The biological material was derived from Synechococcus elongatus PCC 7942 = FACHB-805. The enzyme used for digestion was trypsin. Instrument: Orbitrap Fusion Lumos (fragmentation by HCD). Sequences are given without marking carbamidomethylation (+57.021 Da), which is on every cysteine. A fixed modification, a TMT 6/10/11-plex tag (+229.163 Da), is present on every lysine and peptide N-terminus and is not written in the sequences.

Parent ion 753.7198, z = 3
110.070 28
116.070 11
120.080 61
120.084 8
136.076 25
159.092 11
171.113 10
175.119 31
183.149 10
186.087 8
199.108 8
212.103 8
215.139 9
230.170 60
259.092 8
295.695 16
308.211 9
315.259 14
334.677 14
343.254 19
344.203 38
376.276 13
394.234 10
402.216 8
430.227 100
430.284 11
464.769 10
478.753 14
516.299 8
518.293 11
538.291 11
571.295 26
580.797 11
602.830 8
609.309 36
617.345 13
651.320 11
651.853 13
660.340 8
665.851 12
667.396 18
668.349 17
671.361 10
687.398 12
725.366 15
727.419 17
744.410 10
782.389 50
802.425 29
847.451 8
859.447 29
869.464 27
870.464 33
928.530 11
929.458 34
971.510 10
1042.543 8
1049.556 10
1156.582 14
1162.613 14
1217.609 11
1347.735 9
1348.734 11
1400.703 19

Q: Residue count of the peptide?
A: Number of residues: 21.

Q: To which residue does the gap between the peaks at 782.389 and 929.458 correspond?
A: The residue matching the gap of 147.069 is phenylalanine (F), residue mass 147.068.

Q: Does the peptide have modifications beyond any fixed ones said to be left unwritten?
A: Yes, as follows: deamidation on N4.

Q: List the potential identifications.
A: RVSN(+0.98)GDPFGGLFGGPPAGGNR 0.95

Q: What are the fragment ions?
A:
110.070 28 n/a
116.070 11 n/a
120.080 61 imm(F)
120.084 8 n/a
136.076 25 n/a
159.092 11 n/a
171.113 10 int. GL
175.119 31 y1
183.149 10 n/a
186.087 8 int. AGG
199.108 8 n/a
212.103 8 int. GGP
215.139 9 n/a
230.170 60 intact tag
259.092 8 n/a
295.695 16 n/a
308.211 9 n/a
315.259 14 n/a
334.677 14 y7 2+
343.254 19 n/a
344.203 38 b4 2+
376.276 13 n/a
394.234 10 n/a
402.216 8 n/a
430.227 100 b6 2+
430.284 11 n/a
464.769 10 n/a
478.753 14 b7 2+
516.299 8 n/a
518.293 11 n/a
538.291 11 n/a
571.295 26 y6
580.797 11 b9 2+
602.830 8 n/a
609.309 36 b10 2+
617.345 13 n/a
651.320 11 y7-NH3
651.853 13 n/a
660.340 8 n/a
665.851 12 b11 2+
667.396 18 n/a
668.349 17 y7
671.361 10 n/a
687.398 12 b4
725.366 15 y8
727.419 17 n/a
744.410 10 n/a
782.389 50 y9
802.425 29 n/a
847.451 8 n/a
859.447 29 b6
869.464 27 n/a
870.464 33 n/a
928.530 11 n/a
929.458 34 y10
971.510 10 n/a
1042.543 8 y11
1049.556 10 n/a
1156.582 14 y13
1162.613 14 n/a
1217.609 11 b10
1347.735 9 n/a
1348.734 11 n/a
1400.703 19 y15